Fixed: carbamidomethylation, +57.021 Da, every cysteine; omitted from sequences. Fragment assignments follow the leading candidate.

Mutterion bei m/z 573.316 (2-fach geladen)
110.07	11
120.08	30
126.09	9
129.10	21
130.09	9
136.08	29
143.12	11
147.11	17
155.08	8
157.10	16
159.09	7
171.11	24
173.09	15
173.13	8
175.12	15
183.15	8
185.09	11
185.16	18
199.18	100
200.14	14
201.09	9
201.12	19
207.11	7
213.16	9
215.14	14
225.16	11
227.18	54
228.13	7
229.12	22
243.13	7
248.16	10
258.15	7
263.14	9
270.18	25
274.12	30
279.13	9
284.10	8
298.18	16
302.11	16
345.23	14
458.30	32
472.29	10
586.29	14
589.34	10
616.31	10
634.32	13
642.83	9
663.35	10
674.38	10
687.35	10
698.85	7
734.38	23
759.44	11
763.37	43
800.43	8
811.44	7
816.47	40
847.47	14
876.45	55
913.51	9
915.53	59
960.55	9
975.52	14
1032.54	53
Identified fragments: 147.11 y1+ +K, 634.32 y5+, 763.37 y6+ +E, 876.45 y7+ +I, 975.52 y8+ +V, 1032.54 y9+ +G, 171.11 b2+ +IG, 270.18 b3+ +V, 129.10 y1-H2O+, 130.09 y1-NH3+, 258.15 y2-H2O+, 616.31 y5-H2O+, 143.12 a2+
Possible peptides: {"IGVIENMLEK": 0.99}
Modifications: none; Calculated mass: 1144.6162 Da; Share of listed intensity explained: 26%; Cleavages seen: 6 of 9; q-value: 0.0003; Neutral mass: 1144.617 Da

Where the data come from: The sample: organism: mouse gut microbiome with Escherichia coli spike-in; material: feces peptides spiked with E. coli peptides; treatment: 13C-labeled E. coli peptide spike-in; dose: 2 atom% 13C. Enzyme: trypsin. Measured on Orbitrap Fusion (HCD).